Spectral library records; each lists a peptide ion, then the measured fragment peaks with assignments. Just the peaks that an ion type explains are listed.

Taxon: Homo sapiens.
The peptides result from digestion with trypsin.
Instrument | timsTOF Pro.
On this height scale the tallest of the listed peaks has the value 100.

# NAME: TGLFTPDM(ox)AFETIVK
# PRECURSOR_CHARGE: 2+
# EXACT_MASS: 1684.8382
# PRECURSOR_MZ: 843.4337
pk 1166.576 100 y10
pk 1267.621 19 y11
pk 1102.572 13 y10-CH4SO
pk 502.271 12 b5-H2O
pk 520.278 12 b5
pk 1414.693 9 y12
pk 492.281 8 a5
pk 807.452 8 y7
pk 419.234 8 b4
pk 634.317 8 y11++
pk 699.344 6 y12-NH3++
pk 272.162 5 b3
pk 391.236 5 a4
pk 736.424 4 y6
pk 707.270 3 internal PDM(ox)AFE
pk 589.354 3 y5
pk 1527.770 3 y13
pk 698.846 2 y12-H2O++
pk 460.315 2 y4
pk 1203.631 2 y11-CH4SO
pk 401.222 2 b4-H2O
pk 1149.566 2 y10-NH3
pk 602.316 2 y11-CH4SO++
pk 359.266 2 y3
pk 431.162 2 internal PDM(ox)A
pk 1350.689 2 y12-CH4SO
pk 249.121 2 internal FT
pk 954.494 1 y8
pk 625.313 1 y11-H2O++
pk 1208.525 1 b11-H2O
pk 578.231 1 internal PDM(ox)AF
pk 1069.515 1 y9
pk 755.390 1 y13-H2O++
END
Match probability: 99%

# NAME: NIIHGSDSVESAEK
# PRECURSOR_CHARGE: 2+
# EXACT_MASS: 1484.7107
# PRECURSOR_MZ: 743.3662
pk 1485.719 100 p
pk 1145.508 42 y11
pk 1258.591 23 y12
pk 1008.448 18 y10
pk 478.279 6 b4
pk 734.851 6 p-NH3++
pk 434.224 5 y4
pk 734.354 4 p-H2O++
pk 1121.523 4 b11-H2O
pk 737.358 3 b7
pk 563.268 3 y5
pk 951.426 3 y9
pk 749.366 3 y7
pk 1052.504 2 b10
pk 1210.567 2 b12
pk 341.220 2 b3
pk 228.136 2 b2
pk 824.385 2 b8
pk 347.195 2 y3
pk 1339.615 2 b13
pk 535.298 2 b5
pk 923.457 2 b9
pk 905.449 2 b9-H2O
pk 258.146 1 y2-H2O
pk 450.285 1 a4
pk 1139.521 1 b11
pk 251.153 1 internal IH
END
Match probability: 99%